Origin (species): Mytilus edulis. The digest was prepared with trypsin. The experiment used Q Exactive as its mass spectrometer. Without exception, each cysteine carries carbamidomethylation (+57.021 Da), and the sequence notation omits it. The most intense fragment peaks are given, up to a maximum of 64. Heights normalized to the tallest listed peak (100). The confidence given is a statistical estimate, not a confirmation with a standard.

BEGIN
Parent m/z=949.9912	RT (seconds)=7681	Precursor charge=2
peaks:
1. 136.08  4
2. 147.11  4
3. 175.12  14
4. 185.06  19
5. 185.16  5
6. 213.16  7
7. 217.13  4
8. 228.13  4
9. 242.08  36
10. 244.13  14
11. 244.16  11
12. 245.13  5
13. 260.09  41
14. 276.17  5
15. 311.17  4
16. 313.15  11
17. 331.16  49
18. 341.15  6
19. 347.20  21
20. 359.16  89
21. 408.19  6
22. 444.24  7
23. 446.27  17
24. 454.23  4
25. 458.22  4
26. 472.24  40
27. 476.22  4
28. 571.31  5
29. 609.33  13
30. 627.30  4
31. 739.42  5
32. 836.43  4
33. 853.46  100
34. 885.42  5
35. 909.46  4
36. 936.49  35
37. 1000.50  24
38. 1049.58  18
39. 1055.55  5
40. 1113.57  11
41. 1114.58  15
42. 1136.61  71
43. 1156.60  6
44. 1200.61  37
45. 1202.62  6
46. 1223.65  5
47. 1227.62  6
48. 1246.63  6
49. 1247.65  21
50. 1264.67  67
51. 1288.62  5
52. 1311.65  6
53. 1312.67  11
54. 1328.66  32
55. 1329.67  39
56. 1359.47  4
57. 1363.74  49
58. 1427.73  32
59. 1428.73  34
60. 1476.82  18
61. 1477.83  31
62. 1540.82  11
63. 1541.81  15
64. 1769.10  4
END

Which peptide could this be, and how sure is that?
- DSGVIVQSLM(+15.99)PFYVATR 0.99

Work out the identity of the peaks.
175.12: y_1 | 276.17: y_2 | 347.20: y_3 | 446.27: y_4 | 609.33: y_5 | 853.46: y_7 | 1000.50: y_8 | 1113.57: y_9 | 1200.61: y_10 | 1328.66: y_11 | 1427.73: y_12 | 1540.82: y_13 | 260.09: b_3 | 359.16: b_4 | 472.24: b_5 | 571.31: b_6 | 836.43: y_7-NH3 | 936.49: y_8-CH4SO | 1049.58: y_9-CH4SO | 1136.61: y_10-CH4SO | 1264.67: y_11-CH4SO | 1311.65: y_11-NH3 | 1363.74: y_12-CH4SO | 1476.82: y_13-CH4SO | 185.06: b_2-H2O | 242.08: b_3-H2O | 341.15: b_4-H2O | 454.23: b_5-H2O | 331.16: a_4 | 444.24: a_5 | 185.16: internal-VI-CO | 213.16: internal-VI | 217.13: internal-PF-CO | 228.13: internal-VQ | 244.13: internal-SGV | 245.13: internal-PF | 408.19: internal-PFY | 476.22: internal-QSLM(+15.99) | 136.08: imm(Y) | 1114.58: y_9 13C | 1329.67: y_11 13C | 1428.73: y_12 13C | 1477.83: y_13-CH4SO 13C | 1541.81: y_13 13C

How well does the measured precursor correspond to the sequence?
Calculated m/z 949.9877 implies an error of +3.7 ppm.

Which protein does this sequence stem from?
Hydroxysteroid dehydrogenase-like protein 1,Very-long-chain 3-oxoacyl-CoA reductase,Very-long-chain 3-oxoacyl-CoA reductase-B,Inactive hydroxysteroid dehydrogenase-like protein 1 (MEDL_39692, A0A8S3T7W0), residues 276 to 292.

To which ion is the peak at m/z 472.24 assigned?
The ion at m/z 472.24 is b_5, corresponding to the first 5 residues (DSGVI), charge 1+.